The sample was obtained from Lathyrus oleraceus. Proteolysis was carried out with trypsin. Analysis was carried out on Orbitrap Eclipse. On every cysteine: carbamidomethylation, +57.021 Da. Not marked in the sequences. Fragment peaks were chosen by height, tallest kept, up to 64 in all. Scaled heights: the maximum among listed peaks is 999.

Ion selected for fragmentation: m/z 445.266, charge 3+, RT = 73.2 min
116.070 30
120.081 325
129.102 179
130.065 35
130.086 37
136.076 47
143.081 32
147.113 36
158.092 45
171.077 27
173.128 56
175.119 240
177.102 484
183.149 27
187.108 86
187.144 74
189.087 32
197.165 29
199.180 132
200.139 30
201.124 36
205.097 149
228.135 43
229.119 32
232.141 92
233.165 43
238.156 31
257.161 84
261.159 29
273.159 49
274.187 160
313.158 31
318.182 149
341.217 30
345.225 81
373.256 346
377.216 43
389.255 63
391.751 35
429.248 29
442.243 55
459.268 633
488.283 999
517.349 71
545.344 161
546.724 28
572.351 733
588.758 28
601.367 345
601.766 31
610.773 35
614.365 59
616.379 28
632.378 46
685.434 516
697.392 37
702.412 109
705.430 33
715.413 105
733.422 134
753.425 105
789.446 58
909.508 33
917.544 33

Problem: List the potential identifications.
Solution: KLFGVSTLDVVR
How sure: 99%

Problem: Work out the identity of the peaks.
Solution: immonium F at 120.081; y1-17 at 158.092; int ST-18 at 171.077; y1 at 175.119; int FG-28 at 177.102; int VS at 187.108; int ST at 189.087; int LD-28 at 201.124; int FG at 205.097; int LD at 229.119; int LF-28 at 233.165; y2-17 at 257.161; int LF at 261.159; y2 at 274.187; int LFG at 318.182; y3 at 373.256; b3 at 389.255; b4-17 at 429.248; y4 at 488.283; a5 at 517.349; b5 at 545.344; y5 at 601.367; b6-18 at 614.365; b6 at 632.378; y6 at 702.412; a7 at 705.430; b7-18 at 715.413; b7 at 733.422; y7 at 789.446

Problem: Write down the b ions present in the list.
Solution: b3, b5, b6 and b7.